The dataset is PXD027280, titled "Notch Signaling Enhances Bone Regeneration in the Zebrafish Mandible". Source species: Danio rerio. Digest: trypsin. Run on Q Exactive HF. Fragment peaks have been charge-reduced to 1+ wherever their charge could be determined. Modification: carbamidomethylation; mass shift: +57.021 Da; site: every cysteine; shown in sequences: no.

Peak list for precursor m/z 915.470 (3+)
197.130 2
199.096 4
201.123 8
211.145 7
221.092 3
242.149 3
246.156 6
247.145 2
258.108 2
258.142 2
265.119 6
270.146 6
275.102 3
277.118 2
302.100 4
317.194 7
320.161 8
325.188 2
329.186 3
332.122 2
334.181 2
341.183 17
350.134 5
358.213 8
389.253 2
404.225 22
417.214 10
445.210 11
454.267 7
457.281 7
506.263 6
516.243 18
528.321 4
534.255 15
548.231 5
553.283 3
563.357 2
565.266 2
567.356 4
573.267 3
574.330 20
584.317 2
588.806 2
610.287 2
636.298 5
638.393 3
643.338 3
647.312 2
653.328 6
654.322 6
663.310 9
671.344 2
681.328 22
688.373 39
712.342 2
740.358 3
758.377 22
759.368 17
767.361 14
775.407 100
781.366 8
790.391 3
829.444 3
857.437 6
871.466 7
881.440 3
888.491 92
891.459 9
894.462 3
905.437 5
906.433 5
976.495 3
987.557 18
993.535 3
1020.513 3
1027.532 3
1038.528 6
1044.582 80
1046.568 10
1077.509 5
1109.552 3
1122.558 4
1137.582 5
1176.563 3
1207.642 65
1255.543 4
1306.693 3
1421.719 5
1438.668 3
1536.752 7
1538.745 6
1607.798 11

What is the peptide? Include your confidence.
EYGLAFPIFVADDVYGVISNGLSAAR
Probability: 99%

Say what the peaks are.
- 201.123: internal IS
- 211.145: internal PI
- 221.092: internal YG
- 242.149: internal GLA
- 246.156: y2+
- 247.145: internal FV
- 265.119: a2+
- 275.102: b2-H2O+
- 302.100: internal ADD
- 317.194: y3+
- 320.161: internal VYG
- 332.122: b3-H2O+
- 350.134: b3+
- 358.213: internal FPI
- 404.225: y4+
- 445.210: b4-H2O+
- 457.281: internal PIFV
- 506.263: a5+
- 516.243: b5-H2O+
- 528.321: internal PIFVA
- 534.255: b5+
- 574.330: y6+
- 653.328: a6+
- 663.310: b6-H2O+
- 671.344: y7-NH3+
- 681.328: b6+
- 688.373: y7+
- 758.377: y8-NH3+
- 775.407: y8+
- 871.466: y9-NH3+
- 888.491: y9+
- 891.459: b8+
- 987.557: y10+
- 1020.513: b9-H2O+
- 1038.528: b9+
- 1044.582: y11+
- 1207.642: y12+
- 1536.752: y15+
- 1607.798: y16+

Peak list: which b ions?
b3, b5, b6, b8 and b9.